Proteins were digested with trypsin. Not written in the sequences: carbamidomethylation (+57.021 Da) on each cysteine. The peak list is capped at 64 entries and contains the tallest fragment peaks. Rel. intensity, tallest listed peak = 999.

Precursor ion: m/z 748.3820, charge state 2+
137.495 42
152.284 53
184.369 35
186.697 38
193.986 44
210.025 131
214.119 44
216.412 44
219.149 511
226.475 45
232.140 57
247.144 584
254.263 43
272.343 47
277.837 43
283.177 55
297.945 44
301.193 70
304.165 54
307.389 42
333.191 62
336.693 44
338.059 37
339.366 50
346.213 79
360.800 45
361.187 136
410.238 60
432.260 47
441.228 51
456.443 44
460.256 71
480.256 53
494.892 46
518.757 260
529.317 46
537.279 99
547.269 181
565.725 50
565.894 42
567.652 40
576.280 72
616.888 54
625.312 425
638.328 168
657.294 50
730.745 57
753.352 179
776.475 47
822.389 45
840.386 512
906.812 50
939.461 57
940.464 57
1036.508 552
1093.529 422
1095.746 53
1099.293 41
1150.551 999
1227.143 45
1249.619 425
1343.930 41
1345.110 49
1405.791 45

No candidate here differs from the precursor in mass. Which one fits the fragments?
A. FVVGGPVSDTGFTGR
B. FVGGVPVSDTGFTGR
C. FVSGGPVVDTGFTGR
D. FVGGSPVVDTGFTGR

Answer A: FVVGGPVSDTGFTGR. Series b and y, matched ions: 18 for A, 16 for B, 9 for C and 11 for D.

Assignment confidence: almost certain
Fragment annotation:
* 1150.55 = y12
* 247.14 = b2
* 1036.51 = y10
* 840.39 = y8
* 219.15 = a2
* 1249.62 = y13
* 625.31 = y13++
* 1093.53 = y11
* 518.76 = y10++
* 547.27 = y11++
* 753.35 = y7
* 638.33 = y6
* 537.28 = y5
* 346.21 = b3
* 460.26 = b5
* 333.19 = y3
* 940.46 = y9 13C
* 939.46 = y9
* 232.14 = y2
* 480.26 = y4
* 432.26 = a5
* 214.12 = internal VGG